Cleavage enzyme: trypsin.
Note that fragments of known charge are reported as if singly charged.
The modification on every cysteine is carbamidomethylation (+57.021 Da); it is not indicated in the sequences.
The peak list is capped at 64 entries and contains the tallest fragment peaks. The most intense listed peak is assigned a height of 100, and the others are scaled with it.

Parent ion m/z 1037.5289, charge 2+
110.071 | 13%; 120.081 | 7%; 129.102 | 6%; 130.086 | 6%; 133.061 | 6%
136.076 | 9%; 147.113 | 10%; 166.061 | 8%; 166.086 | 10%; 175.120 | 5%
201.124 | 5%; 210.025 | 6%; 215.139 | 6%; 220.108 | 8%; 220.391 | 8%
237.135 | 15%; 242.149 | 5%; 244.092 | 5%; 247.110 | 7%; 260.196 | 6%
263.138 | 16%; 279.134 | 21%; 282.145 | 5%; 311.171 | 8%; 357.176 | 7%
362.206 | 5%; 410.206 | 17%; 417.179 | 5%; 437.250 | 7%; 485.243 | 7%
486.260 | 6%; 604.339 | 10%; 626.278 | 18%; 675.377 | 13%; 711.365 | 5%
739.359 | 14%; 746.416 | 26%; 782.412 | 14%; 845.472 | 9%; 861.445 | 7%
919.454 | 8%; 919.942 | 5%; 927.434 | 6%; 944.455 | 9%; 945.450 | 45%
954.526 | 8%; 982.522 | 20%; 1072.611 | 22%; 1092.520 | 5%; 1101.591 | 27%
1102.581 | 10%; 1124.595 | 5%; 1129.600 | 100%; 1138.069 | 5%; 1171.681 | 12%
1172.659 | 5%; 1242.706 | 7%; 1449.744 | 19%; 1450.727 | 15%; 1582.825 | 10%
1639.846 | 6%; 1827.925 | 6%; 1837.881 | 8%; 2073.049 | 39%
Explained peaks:
m/z 175.12: y1
m/z 247.11: b2
m/z 417.18: b4-H2O
m/z 604.34: y6
m/z 675.38: y7
m/z 746.42: y8
m/z 845.47: y9
m/z 1072.61: y11
m/z 1171.68: y12
m/z 1242.71: y13
m/z 1582.83: y16
m/z 1639.85: y17
m/z 1827.93: y19
Proposed sequence: VM[Oxidation]TSGPENAVNLVAAGSTLAR [99%]
PTMs: oxidation on M2
Formula: C86H148N26O31S
Precursor mass error: -4.4 ppm
Intensity explained: 18%
Order taken from the database: V1-M2, T3-S4, P6-N8, N11-L12, G16-A20